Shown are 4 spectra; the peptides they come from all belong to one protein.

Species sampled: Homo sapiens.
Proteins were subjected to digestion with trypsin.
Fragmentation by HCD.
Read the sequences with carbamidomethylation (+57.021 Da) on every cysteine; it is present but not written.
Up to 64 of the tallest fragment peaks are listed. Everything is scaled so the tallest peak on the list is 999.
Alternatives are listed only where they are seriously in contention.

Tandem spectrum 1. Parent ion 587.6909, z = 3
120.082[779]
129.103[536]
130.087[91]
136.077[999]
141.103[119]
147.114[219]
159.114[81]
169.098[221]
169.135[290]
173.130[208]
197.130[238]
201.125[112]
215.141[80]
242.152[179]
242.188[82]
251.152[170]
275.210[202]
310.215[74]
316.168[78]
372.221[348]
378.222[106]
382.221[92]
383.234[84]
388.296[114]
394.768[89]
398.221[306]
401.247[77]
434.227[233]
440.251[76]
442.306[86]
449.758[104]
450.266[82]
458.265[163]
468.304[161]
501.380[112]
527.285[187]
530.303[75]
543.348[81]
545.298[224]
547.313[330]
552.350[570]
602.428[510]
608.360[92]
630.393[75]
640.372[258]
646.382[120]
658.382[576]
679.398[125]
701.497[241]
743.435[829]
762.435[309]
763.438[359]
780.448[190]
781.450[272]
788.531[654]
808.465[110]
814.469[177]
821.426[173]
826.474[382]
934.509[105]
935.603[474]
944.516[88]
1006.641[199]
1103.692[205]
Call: DTKISIPAFSVTLIKK [0.99]
Labelled peaks: 120.082: Imm-F; 129.103: y1-H2O+; 130.087: y1-NH3+; 141.103: internal-PA-CO; 147.114: y1+; 169.098: internal-PA; 173.130: internal-IS-CO; 197.130: internal-TL-H2O; 201.125: internal-IS; 215.141: internal-TL; 242.188: internal-KI; 275.210: y2+; 316.168: internal-PAF; 378.222: b7++; 388.296: y3+; 394.768: y7++; 440.251: b4-H2O+; 442.306: internal-KISI; 458.265: b4+; 468.304: y8++; 501.380: y4+; 527.285: b5-H2O+; 543.348: y10-H2O++; 545.298: b5+; 552.350: y10++; 602.428: y5+; 640.372: b6-H2O+; 658.382: b6+; 701.497: y6+; 788.531: y7+; 808.465: b8-H2O+; 826.474: b8+; 935.603: y8+; 1006.641: y9+; 1103.692: y10+

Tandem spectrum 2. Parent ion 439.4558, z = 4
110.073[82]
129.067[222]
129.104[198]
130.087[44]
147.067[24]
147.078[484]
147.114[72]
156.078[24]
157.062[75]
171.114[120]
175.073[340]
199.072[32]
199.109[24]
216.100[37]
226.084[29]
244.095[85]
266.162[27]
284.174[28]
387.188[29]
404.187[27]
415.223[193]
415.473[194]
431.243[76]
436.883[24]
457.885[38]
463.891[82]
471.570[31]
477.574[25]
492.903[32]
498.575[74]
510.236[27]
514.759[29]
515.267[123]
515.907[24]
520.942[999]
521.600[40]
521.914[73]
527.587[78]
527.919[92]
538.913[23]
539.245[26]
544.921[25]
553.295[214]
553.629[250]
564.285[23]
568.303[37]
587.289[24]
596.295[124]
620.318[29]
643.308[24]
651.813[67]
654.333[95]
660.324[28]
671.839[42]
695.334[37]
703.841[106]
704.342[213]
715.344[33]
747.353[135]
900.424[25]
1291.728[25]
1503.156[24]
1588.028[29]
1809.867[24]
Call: SSSSSQYKANM(+15.99)HFHK [0.99]
Labelled peaks: 110.073: Imm-H; 129.104: y1-H2O+; 130.087: y1-NH3+; 147.078: a2+; 147.114: y1+; 157.062: b2-H2O+; 175.073: b2+; 244.095: b3-H2O+; 266.162: y2-H2O+; 284.174: y2+; 431.243: y3+; 498.575: y12+++; 514.759: y8++; 527.587: y13+++; 527.919: y13+++ 13C; 568.303: y4+; 596.295: y9++; 651.813: y10-NH3++; 660.324: y10++; 671.839: y11-CH4SO++; 695.334: y11-NH3++; 703.841: y11++; 715.344: y5+; 747.353: y12++; 900.424: y7+

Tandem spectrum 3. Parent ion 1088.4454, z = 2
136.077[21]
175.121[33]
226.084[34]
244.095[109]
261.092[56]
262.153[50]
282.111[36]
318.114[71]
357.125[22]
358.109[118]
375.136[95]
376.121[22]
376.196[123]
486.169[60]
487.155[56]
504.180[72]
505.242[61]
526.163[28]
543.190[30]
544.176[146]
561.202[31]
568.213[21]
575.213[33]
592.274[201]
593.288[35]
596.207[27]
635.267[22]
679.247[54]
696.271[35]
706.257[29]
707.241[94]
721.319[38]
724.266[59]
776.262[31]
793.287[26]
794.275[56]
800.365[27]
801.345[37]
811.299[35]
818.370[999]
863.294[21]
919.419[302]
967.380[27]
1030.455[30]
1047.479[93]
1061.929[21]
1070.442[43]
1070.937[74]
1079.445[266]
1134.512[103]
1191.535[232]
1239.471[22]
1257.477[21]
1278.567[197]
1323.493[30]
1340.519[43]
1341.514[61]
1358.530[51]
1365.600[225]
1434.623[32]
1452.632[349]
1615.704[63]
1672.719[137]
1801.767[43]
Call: QDMEGYSSSGSQTPESENSR [0.99]
Labelled peaks: 136.077: Imm-Y; 175.121: y1+; 226.084: b2-H2O+; 244.095: b2+; 261.092: internal-ME; 262.153: y2+; 318.114: internal-MEG; 357.125: b3-H2O+; 358.109: b3-NH3+; 375.136: b3+; 376.121: internal-DME; 376.196: y3+; 486.169: b4-H2O+; 487.155: b4-NH3+; 504.180: b4+; 505.242: y4+; 543.190: b5-H2O+; 544.176: b5-NH3+; 561.202: b5+; 592.274: y5+; 696.271: a6+; 706.257: b6-H2O+; 707.241: b6-NH3+; 721.319: y6+; 724.266: b6+; 793.287: b7-H2O+; 794.275: b7-NH3+; 800.365: y7-H2O+; 801.345: y7-NH3+; 811.299: b7+; 818.370: y7+; 919.419: y8+; 1030.455: y9-NH3+; 1047.479: y9+; 1079.445: p-H2O++; 1134.512: y10+; 1191.535: y11+; 1239.471: b12-H2O+; 1257.477: b12+; 1278.567: y12+; 1340.519: b13-H2O+; 1341.514: b13-H2O+ 13C; 1358.530: b13+; 1365.600: y13+; 1434.623: y14-H2O+; 1452.632: y14+; 1615.704: y15+; 1672.719: y16+; 1801.767: y17+

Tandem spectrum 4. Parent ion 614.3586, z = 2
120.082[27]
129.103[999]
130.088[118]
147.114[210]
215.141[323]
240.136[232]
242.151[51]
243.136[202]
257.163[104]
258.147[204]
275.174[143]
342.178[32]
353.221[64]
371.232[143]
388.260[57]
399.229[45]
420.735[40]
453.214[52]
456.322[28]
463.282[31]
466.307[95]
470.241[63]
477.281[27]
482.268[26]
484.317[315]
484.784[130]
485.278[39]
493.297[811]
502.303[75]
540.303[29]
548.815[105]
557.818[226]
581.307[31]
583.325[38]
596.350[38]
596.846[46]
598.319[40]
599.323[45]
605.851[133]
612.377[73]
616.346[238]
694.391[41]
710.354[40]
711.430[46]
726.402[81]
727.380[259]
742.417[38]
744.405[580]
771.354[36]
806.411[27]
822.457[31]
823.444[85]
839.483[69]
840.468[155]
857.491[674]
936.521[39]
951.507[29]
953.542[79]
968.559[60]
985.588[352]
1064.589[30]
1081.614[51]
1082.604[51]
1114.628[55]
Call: LEKIQNNLQK [0.99]
Labelled peaks: 129.103: y1-H2O+; 130.088: y1-NH3+; 147.114: y1+; 215.141: a2+; 242.151: internal-IQ; 243.136: b2+; 257.163: y2-H2O+; 258.147: y2-NH3+; 275.174: y2+; 342.178: internal-NNL; 353.221: b3-H2O+; 371.232: b3+; 388.260: y3+; 420.735: b7++; 456.322: a4+; 466.307: b4-H2O+; 470.241: internal-IQNN; 477.281: b8++; 484.317: b4+; 484.784: y8-NH3++; 485.278: y4-NH3+; 493.297: y8++; 502.303: y4+; 548.815: y9-H2O++; 557.818: y9++; 599.323: y5-NH3+; 605.851: p-NH3++; 612.377: b5+; 616.346: y5+; 727.380: y6-NH3+; 744.405: y6+; 822.457: b7-H2O+; 823.444: b7-NH3+; 840.468: b7+; 857.491: y7+; 936.521: b8-NH3+; 953.542: b8+; 968.559: y8-NH3+; 985.588: y8+; 1064.589: b9-NH3+; 1081.614: b9+; 1114.628: y9+

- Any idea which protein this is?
  GRAM domain-containing protein 2B (GRAMD2B, Q96HH9).

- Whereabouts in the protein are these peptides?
  SSSSSQYKANMHFHK (100-114), DTKISIPAFSVTLIKK (160-175), QDMEGYSSSGSQTPESENSR (263-282), LEKIQNNLQK (417-426).

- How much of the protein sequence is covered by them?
  61 of 432 amino acid residues (14%).